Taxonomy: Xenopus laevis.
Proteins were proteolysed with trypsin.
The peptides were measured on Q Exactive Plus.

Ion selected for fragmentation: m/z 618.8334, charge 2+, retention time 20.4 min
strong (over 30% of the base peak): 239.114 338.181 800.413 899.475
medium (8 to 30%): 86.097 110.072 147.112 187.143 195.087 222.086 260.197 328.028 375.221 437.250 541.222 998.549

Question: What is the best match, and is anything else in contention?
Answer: THVVPNDVDIK, 99%

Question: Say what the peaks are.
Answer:
m/z 239.11: b2
m/z 338.18: b3
m/z 800.41: y7
m/z 899.48: y8
m/z 541.22: int PNDVD
m/z 260.20: y2
m/z 86.10: immonium L/I
m/z 147.11: y1
m/z 998.55: y9
m/z 437.25: b4
m/z 375.22: y3
m/z 110.07: immonium H